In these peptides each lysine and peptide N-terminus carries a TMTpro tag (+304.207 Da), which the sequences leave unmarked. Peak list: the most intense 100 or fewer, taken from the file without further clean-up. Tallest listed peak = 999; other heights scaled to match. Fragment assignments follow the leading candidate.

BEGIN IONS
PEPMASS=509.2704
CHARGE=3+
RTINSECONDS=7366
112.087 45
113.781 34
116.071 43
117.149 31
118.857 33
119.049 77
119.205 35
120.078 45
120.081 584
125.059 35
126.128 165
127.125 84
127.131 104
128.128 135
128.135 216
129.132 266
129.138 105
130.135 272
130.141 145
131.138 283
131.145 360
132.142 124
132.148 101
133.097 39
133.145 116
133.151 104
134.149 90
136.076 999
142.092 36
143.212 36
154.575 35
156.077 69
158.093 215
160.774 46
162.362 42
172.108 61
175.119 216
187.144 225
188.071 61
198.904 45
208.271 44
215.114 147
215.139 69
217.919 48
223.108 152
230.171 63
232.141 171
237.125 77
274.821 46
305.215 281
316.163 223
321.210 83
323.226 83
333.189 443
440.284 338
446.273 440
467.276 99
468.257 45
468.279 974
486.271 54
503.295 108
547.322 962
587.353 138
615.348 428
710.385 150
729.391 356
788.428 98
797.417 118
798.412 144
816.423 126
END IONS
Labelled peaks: 112.087 -> imm(R-NH3), 120.081 -> imm(F), 126.128 -> reporter ion, 127.125 -> reporter ion, 127.131 -> reporter ion, 128.128 -> reporter ion, 128.135 -> reporter ion, 129.132 -> reporter ion, 129.138 -> reporter ion, 130.135 -> reporter ion, 130.141 -> reporter ion, 131.138 -> reporter ion, 131.145 -> reporter ion, 132.142 -> reporter ion, 132.148 -> reporter ion, 133.145 -> reporter ion, 133.151 -> reporter ion, 134.149 -> reporter ion, 136.076 -> imm(Y), 158.093 -> y1-NH3, 175.119 -> y1, 187.144 -> int TL-CO, 215.114 -> y2-NH3, 215.139 -> int TL, 232.141 -> y2, 305.215 -> whole tag, 316.163 -> y3-NH3, 333.189 -> y3, 440.284 -> a1, 446.273 -> y4, 468.279 -> b1, 547.322 -> y5, 587.353 -> a2, 615.348 -> b2, 710.385 -> y6, 729.391 -> b3, 788.428 -> a4, 797.417 -> y7, 798.412 -> b4-H2O, 816.423 -> b4
Candidates:
1. YFNSYTLTGR (confidence 0.99)
PTMs: only the fixed ones | Error: -0.2 ppm | Cleavages seen: 9 of 9 | From protein: ATP synthase F(0) complex subunit k, mitochondrial (Atp5mk, Q78IK2) | Location: 18-27 | Precursor neutral mass: 1524.789 Da | Order not shown by the fragments: none

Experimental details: The sample was prepared from Mus musculus. Recorded for this sample: strain: Ts65Dn x B6C3F1 offspring; material: cerebral cortex synaptic fraction; extract: Triton-insoluble synaptic fraction. Cleaved with trypsin. Data were collected on Orbitrap Fusion.